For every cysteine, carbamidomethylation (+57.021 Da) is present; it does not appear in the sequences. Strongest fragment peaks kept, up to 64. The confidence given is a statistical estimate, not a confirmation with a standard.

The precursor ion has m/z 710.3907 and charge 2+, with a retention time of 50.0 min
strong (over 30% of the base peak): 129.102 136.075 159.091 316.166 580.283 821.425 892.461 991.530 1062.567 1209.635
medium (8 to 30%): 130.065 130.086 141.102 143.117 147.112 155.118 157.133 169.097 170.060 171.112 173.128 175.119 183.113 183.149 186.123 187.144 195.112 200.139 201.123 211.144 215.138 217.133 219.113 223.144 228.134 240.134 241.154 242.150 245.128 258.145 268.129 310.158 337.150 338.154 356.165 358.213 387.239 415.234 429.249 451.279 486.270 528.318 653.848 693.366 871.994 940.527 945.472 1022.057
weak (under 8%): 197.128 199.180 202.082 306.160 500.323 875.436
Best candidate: LPFAVAQIGNSFR
Conf.: very strong
Close rivals: none
Theoretical neutral mass: 1418.7670 Da
Precursor mass error: -0.1 ppm
Matched intensity: 46%
Cleavages seen: 9 of 12
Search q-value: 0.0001
Organism: Drosophila melanogaster
Measured neutral mass: 1418.767 Da
Order not shown by the fragments: G9-F12
Annotated peaks:
175.119	y1
183.149	a2
211.144	b2
242.150	internal AVA
316.166	internal PFA
358.213	b3
415.234	internal PFAV
429.249	b4
486.270	internal PFAVA
500.323	a5
528.318	b5
580.283	y5
653.848	y12^2
693.366	y6
821.425	y7
875.436	y8-NH3
892.461	y8
991.530	y9
1062.567	y10
1209.635	y11

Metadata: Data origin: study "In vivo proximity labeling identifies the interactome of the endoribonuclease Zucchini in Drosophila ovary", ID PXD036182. Species: Drosophila melanogaster. Recorded for this sample: material: ovary; genotype: transgenic Zucchini-TurboID; treatment: bait: Zucchini-TurboID; extract: streptavidin-enriched biotinylated peptides. The proteins underwent trypsin digestion. Note that the data were acquired on Orbitrap Eclipse with HCD fragmentation.